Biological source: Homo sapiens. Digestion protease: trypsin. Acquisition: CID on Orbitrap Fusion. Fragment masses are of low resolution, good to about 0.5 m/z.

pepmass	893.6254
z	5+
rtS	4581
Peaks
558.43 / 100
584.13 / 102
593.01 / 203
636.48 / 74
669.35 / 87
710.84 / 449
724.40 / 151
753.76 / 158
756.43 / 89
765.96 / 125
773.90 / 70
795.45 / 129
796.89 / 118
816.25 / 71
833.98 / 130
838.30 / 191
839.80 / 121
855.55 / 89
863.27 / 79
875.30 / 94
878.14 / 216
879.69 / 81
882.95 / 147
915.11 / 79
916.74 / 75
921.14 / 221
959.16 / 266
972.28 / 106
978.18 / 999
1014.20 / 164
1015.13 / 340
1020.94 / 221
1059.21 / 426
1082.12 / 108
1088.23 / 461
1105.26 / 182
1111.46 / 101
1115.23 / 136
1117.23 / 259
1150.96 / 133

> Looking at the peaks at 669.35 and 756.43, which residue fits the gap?
The separation is 87.08, consistent with serine (S) at residue mass 87.03.

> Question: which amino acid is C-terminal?
The residue is lysine (K).

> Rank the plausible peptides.
[+229.1629]-IYYSEETSSDQGNEDEEEPK[+229.1629]EVSSSTELHSNEK[+229.1629], probability 0.99

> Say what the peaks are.
724.40 [y11(2+)]; 773.90 [y12(2+)]; 796.89 [y17(3+)]; 978.18 [y22(3+)]; 1020.94 [y23(3+)]; 1059.21 [y24(3+)]; 1088.23 [y25(3+)]; 669.35 [b3]; 756.43 [b4]

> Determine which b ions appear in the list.
b3 and b4.

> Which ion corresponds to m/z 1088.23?
m/z 1088.23 is assigned as y25(3+), that is, the last 25 residues (SDQGNEDEEEPKEVSSSTELHSNEK), charge 3+.

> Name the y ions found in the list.
y11, y12, y17, y22, y23, y24 and y25.